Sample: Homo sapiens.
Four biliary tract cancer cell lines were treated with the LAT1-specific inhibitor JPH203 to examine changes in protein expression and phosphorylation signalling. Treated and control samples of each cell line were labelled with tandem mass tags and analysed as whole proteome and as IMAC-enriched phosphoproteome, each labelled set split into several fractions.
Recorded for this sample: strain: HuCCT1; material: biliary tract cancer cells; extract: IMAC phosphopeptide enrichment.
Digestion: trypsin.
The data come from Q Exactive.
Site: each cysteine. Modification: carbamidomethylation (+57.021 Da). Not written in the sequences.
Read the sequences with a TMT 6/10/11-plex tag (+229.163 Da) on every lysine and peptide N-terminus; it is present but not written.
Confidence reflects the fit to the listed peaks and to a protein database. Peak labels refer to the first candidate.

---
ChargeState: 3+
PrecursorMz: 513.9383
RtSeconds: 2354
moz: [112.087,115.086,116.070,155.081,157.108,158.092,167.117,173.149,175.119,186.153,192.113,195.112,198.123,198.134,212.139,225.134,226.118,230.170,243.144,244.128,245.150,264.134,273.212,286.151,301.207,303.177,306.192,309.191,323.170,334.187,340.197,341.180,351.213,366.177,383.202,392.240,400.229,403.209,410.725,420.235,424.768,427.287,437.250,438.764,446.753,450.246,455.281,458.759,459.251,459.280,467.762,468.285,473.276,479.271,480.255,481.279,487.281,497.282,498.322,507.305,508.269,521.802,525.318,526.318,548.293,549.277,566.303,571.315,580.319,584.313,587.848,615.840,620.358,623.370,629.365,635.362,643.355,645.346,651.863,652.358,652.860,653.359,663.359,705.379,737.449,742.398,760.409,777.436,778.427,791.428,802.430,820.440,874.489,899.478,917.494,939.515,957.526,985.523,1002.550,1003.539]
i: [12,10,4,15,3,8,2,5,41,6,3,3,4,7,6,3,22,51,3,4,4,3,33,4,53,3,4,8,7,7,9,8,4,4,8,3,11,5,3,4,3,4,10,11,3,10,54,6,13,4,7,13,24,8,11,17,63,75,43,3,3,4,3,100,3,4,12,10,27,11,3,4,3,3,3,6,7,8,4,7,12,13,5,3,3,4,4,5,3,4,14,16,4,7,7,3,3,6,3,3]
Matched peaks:
  175.119 y1+ +R
  303.177 y2+ +Q
  400.229 y3+ +P
  497.282 y4+ +P
  301.207 b1+ +A
  455.281 b3+ +PG
  526.318 b4+ +A
  623.370 b5+ +P
  438.764 b7++ +PR
  157.108 y1-H2O+
  158.092 y1-NH3+
  286.151 y2-NH3+
  383.202 y3-NH3+
  479.271 y4-H2O+
  480.255 y4-NH3+
  566.303 y5-H3PO4+
  458.759 y8-H3PO4++
  571.315 y11-H3PO4++
  473.276 b8-H3PO4++
  521.802 b9-H3PO4++
  273.212 a1+
  427.287 a3+
  498.322 a4+
  481.279 precursor-H3PO4+++
  155.081 int PG
  167.117 int PP-CO
  195.112 int PP
  198.123 int PQ-CO
  226.118 int PQ
  323.170 int PPQ
  351.213 int PPR
  112.087 imm(R-NH3)
  230.170 tag ion
First choice: APGAPPRS[Phospho]PPQR
Estimated confidence: firm, 99%
Modifications: phosphorylation on S8; Share of listed intensity explained: 59%; Bonds covered: 9 of 11; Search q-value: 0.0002; Protein match: Isoform 3 of Na(+)/H(+) exchange regulatory cofactor NHE-RF2 (NHERF2, Q15599-3); Order not shown by the fragments: P2-G3, P6-R7